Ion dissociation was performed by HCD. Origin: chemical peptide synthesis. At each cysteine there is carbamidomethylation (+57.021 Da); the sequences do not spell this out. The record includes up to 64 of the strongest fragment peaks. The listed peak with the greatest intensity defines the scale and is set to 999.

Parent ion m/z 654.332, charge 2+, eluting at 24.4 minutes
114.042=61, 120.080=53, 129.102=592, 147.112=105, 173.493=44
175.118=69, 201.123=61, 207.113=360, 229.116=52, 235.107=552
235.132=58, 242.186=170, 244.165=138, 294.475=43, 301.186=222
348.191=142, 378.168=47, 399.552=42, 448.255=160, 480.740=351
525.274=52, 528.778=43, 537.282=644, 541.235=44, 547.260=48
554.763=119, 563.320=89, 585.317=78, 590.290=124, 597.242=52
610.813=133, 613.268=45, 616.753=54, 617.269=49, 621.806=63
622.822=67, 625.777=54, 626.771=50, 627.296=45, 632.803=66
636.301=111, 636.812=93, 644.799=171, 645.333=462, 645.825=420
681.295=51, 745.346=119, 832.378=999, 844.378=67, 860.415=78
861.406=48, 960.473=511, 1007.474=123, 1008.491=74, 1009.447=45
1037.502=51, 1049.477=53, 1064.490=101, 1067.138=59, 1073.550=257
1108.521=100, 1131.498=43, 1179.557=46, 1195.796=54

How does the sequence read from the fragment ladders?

Neutral mass 1306.649 Da (precursor m/z 654.332, 2+).

y ions, from the C-terminus, starting at water plus a proton (19.018):
y1 147.112: +128.094 = K
y2 244.165: +97.053 = P
y3 301.186: +57.021 = G
y4 448.255: +147.069 = F
y5 585.317: +137.062 = H
y6 745.346: +160.029 = C(+57.02)
y7 832.378: +87.032 = S
y8 960.473: +128.095 = K
y9 1073.550: +113.077 = L/I
From the final y ion to the full peptide (MH+): 234.11 = tentatively A + Y, or F + S, or H + P, order unknown

From a start of one proton (1.007), the b ions read from the N-terminal end:
b2 235.107: +234.100 = tentatively A + Y, or F + S, or H + P, order unknown
b3 348.191: +113.084 = L/I
b5 563.320: +215.129 = tentatively K + S, order unknown
b7 860.415: +297.095 = tentatively C(+57.02) + H, order unknown
b8 1007.474: +147.059 = F
b9 1064.490: +57.016 = G
Spacing between the final b ion and MH+ minus water: 225.16 = tentatively K + P, order unknown

These singly charged ions give only part of the sequence: <gap 234.100>LKSCHFGPK. Read L as L or I.

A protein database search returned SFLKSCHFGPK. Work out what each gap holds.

234.100 = SF (calculated 234.100)
The whole peptide comes to 1306.649 Da, against 1306.649 measured.

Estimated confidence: near certain
Assigned peaks:
imm F	120.080
y1-H2O	129.102
y1	147.112
a2	207.113
b2	235.107
int. LK	242.186
y2	244.165
y3	301.186
b3	348.191
y4	448.255
y8^2	480.740
y9^2	537.282
b5	563.320
y5	585.317
y10^2	610.813
precursor-H2O^2	645.333
precursor-NH3^2	645.825
y6	745.346
y7	832.378
b7	860.415
y8	960.473
b8	1007.474
b9	1064.490
y9	1073.550